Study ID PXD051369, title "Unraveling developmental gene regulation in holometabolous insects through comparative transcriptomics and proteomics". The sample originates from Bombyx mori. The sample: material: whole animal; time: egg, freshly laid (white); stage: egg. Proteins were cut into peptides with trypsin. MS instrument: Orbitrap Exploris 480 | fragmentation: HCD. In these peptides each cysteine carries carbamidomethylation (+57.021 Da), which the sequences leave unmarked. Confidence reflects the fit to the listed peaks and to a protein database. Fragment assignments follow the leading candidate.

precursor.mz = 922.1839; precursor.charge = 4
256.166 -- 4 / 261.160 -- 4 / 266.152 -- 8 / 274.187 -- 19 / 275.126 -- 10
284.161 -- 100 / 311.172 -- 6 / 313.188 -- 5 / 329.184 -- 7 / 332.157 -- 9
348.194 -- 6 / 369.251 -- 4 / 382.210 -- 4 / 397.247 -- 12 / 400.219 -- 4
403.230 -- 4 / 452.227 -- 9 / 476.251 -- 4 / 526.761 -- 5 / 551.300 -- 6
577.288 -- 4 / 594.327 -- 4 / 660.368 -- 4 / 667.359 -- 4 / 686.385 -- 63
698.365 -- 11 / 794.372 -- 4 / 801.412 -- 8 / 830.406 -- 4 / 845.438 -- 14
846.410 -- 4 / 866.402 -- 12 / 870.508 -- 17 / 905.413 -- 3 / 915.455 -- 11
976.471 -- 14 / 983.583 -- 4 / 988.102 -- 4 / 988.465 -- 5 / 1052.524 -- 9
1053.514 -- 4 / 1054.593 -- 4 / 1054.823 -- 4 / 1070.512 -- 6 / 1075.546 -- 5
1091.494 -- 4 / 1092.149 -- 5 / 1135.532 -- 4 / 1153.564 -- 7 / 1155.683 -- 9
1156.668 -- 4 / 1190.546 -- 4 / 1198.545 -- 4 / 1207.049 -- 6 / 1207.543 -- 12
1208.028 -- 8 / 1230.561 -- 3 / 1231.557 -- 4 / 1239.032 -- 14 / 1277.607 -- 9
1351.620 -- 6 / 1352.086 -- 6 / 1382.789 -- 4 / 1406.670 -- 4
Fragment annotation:
mz,ion
284.161,b_3
686.385,y_6
274.187,y_2
1239.032,y_22++
397.247,b_4
915.455,y_8
1052.524,y_9
266.152,b_3-H2O
801.412,y_7
329.184,IQS internal
1153.564,y_10
348.194,SIF internal
311.172,IQS-H2O internal
526.761,y_9++
313.188,AIQ internal
594.327,b_6-H2O
577.288,y_10++
403.230,y_3
476.251,QSIF internal
261.160,IF internal
1054.593,b_10-H2O
256.166,a_3
400.219,AIQS internal
369.251,a_4
Leading candidate: (ac)-VAAIQSIFISHPTGEMMQAM(ox)AEMTHNDPSVEVR 15%; or (ac)-VAAIQSIFISHPTGEMM(ox)QAMAEMTHNDPSVEVR 10%; or (ac)-VAAIQSIFISHPTGEM(ox)MQAMAEMTHNDPSVEVR 10%; or (ac)-VAAIQSIFISHPTGEMMQAMAEM(ox)THNDPSVEVR 5%
The peaks do not settle the modification site.